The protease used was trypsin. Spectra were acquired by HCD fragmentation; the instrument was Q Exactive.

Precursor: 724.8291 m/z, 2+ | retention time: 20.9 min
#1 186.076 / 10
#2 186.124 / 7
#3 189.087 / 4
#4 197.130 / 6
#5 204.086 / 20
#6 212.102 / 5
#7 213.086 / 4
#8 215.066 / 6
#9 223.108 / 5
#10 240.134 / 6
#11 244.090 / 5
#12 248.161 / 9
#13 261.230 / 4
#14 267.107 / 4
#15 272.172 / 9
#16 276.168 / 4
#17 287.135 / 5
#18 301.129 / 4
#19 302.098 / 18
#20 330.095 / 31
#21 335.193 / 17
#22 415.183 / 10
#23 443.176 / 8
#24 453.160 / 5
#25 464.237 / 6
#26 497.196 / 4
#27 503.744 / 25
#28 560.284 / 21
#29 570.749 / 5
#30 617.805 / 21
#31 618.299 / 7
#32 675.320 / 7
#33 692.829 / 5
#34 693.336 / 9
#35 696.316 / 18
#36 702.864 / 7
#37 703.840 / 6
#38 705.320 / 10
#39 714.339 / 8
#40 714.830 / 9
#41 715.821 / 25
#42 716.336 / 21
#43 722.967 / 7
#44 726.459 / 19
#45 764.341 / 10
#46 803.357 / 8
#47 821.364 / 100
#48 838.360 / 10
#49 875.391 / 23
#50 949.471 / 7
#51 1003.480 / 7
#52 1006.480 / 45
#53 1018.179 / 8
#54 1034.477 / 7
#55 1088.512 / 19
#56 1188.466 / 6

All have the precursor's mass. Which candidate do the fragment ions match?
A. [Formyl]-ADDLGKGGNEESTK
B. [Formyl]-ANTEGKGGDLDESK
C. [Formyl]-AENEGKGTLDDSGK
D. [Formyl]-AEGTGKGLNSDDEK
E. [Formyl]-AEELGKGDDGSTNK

Option A: [Formyl]-ADDLGKGGNEESTK. b and y ions that find a matching peak: 14 for A, 2 for B, 1 for C, 1 for D and 1 for E.

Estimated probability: 90%
Ions assigned:
internal GK 186.12
internal ST 189.09
b2 215.07
y2 248.16
a3 302.10
b3 330.10
y3 335.19
a4 415.18
b4 443.18
y4 464.24
y10²⁺ 503.74
y11²⁺ 560.28
y12²⁺ 617.81
y13²⁺ 675.32
precursor-H2O²⁺ 715.82
y7 764.34
y8-H2O 803.36
y8 821.36
b9-H2O 838.36
y9 949.47
y10 1006.48